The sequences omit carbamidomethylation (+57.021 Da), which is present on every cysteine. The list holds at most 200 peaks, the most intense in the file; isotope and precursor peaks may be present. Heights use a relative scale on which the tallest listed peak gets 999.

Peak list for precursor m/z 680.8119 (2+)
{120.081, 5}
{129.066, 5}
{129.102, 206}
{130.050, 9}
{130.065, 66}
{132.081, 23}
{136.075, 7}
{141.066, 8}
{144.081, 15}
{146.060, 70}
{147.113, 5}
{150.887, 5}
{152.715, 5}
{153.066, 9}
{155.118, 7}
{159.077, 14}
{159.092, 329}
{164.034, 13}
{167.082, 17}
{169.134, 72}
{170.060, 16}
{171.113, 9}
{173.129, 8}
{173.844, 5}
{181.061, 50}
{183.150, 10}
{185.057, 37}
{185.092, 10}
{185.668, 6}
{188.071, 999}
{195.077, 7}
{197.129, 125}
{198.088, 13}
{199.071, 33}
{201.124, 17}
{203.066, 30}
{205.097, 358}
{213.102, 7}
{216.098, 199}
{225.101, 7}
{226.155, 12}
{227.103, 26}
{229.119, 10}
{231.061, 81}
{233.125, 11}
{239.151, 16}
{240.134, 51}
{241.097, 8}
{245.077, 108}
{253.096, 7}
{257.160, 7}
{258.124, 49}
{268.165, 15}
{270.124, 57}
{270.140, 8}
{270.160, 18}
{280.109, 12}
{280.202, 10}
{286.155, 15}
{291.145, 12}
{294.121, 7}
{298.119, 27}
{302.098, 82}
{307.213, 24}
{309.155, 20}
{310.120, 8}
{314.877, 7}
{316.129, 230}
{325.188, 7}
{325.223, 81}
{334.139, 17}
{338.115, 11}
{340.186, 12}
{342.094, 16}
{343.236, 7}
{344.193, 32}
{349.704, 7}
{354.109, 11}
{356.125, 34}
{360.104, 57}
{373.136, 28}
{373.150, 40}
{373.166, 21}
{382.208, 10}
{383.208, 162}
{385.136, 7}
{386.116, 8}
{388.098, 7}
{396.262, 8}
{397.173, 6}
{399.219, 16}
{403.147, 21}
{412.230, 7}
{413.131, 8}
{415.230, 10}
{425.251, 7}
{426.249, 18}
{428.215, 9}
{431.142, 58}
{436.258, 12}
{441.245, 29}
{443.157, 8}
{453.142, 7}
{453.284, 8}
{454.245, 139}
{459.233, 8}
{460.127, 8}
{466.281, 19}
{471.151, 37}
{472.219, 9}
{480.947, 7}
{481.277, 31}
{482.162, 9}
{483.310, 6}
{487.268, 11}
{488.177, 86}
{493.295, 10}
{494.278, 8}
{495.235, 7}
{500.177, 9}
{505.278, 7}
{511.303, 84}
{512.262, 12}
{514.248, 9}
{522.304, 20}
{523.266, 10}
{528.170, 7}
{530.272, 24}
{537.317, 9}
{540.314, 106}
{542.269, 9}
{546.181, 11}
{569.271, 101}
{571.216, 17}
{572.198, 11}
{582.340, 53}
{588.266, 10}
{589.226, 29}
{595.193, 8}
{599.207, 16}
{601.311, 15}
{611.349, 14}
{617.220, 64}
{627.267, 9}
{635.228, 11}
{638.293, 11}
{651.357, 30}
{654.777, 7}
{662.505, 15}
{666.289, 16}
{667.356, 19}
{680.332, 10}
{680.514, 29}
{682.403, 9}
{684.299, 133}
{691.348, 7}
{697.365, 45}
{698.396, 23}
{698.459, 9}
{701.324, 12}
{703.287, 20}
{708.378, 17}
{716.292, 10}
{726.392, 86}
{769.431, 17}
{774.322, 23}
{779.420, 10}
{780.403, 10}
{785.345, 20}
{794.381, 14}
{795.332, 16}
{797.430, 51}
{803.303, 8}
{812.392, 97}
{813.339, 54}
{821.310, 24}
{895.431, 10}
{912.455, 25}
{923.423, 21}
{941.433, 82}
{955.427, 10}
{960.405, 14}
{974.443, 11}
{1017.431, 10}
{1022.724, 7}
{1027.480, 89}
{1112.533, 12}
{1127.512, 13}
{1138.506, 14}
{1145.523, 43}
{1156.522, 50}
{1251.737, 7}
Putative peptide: SQKPVWADDEW - 99%
Modifications: none
Matched intensity: 44%
Cleavages seen: 9 of 10
Organism: Caenorhabditis elegans
Peptide ends: one end was not made by the enzyme
Ions assigned:
y1+ 205.097
y2+ 334.139
y5+ 635.228
y6+ 821.310
y8+ 1017.431
y9+ 1145.523
b2+ 216.098
b3+ 344.193
b4+ 441.245
b5+ 540.314
b6+ 726.392
b7+ 797.430
b7++ 399.219
b8+ 912.455
b9+ 1027.480
b9++ 514.248
b10+ 1156.522
y2-H2O+ 316.129
y4-H2O+ 546.181
y5-H2O+ 617.220
y6-H2O+ 803.303
y9-H2O+ 1127.512
b2-H2O+ 198.088
b2-NH3+ 199.071
b5-H2O+ 522.304
b6-H2O+ 708.378
b7-H2O+ 779.420
b7-NH3+ 780.403
b8-NH3+ 895.431
b10-H2O+ 1138.506
a6+ 698.396
a7+ 769.431
internal ADD 302.098
internal KPV 325.223
internal DDE-H2O 342.094
internal DDE 360.104
internal WAD 373.150
internal PVW 383.208
internal ADDE 431.142
internal QKPV 453.284
internal PVWA 454.245
internal VWAD 472.219
internal WADD 488.177
internal KPVW 511.303
internal PVWAD 569.271
internal PVWADD 684.299
imm(W) 159.092

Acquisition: The sample was sourced from Caenorhabditis elegans. Sample details: strain: syp-4::ha(ie29); gfp::cosa-1(meIs8); genotype: HA-tagged SYP-4, GFP-tagged COSA-1; material: meiotic nuclei from germline; time: young adult (48 hours after L1); medium: peptone-enriched nematode growth medium with E. coli OP50; treatment: bait: anti-HA antibody (SYP-4::HA); extract: anti-HA immunoprecipitation, in-gel digestion. Digested with chymotrypsin.